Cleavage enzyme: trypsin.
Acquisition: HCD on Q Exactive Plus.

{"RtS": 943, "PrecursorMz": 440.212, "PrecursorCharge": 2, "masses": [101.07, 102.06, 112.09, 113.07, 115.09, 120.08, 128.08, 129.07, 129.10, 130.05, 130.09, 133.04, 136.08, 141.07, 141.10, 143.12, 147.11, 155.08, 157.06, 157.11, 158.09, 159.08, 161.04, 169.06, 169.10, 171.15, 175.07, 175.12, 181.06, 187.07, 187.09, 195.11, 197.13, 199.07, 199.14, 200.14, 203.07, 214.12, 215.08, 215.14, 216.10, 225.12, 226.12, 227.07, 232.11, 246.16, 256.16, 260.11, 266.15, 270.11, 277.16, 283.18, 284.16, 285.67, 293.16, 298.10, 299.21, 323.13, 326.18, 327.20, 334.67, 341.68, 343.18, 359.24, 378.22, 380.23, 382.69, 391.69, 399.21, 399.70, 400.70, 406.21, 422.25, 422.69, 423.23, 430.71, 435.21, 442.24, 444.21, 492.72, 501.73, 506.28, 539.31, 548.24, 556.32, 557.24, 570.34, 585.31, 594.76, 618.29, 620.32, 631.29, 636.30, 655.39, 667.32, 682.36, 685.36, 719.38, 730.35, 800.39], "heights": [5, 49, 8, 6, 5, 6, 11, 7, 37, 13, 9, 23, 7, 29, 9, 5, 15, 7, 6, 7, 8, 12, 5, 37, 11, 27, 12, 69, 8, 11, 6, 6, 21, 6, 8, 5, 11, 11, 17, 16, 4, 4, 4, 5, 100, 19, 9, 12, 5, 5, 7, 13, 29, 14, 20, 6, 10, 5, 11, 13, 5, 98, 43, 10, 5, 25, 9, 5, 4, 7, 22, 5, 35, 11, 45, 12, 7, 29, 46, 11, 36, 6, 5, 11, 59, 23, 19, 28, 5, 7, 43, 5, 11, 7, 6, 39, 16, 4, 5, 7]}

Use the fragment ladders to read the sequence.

The precursor's neutral mass is 878.409 Da, given m/z 440.212 and charge 2+.

y ladder as read from the C-terminus, with water plus a proton (19.018) as the base:
y1 175.12: +156.10 = R
y2 246.16: +71.04 = A
y3 359.24: +113.08 = L/I
y4 506.28: +147.04 = M(+15.99)
y5 620.32: +114.04 = N
y6 719.38: +99.06 = V
Step from the final y ion to the whole peptide (MH+): 160.04 = C(+57.02)

We match the spectrum to C[Carbamidomethyl]VNM[Oxidation]IAR, calculated mass 878.410 Da. The steps do not tell L from I, so the letters chosen there are not shown by the ladders.

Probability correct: 99%
Ion assignments:
y1 175.12
y2 246.16
y3 359.24
y4 506.28
y5 620.32
y6 719.38
b2 260.11
y1-H2O 157.11
y1-NH3 158.09
y5-CH4SO 556.32
y6-CH4SO 655.39
a1 133.04
a2 232.11
immonium R-NH3 112.09